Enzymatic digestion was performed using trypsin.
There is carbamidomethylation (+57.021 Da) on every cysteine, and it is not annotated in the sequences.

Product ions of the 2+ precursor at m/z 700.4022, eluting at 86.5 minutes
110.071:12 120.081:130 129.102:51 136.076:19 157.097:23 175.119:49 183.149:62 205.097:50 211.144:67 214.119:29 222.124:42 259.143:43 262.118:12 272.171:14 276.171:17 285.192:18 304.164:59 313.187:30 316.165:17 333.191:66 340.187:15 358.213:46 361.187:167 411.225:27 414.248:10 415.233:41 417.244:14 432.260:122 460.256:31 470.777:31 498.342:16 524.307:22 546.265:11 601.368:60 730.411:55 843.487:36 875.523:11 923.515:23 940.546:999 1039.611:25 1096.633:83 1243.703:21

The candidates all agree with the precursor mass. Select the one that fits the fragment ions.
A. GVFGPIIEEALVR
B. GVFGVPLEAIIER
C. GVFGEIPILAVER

It's B: GVFGVPLEAIIER. Matched b and y ions stand at 7 for A, 14 for B and 7 for C.

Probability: 0.99
Explained peaks:
mz,ion
175.119,y1
417.244,y3
601.368,y5
730.411,y6
843.487,y7
940.546,y8
470.777,y8++
1039.611,y9
1243.703,y11
157.097,b2
304.164,b3
361.187,b4
460.256,b5
1096.633,b11
923.515,y8-NH3
129.102,a2
276.171,a3
333.191,a4
432.260,a5
183.149,PL-CO internal
205.097,FG internal
211.144,PL internal
340.187,PLE internal
411.225,PLEA internal
524.307,PLEAI internal
120.081,imm(F)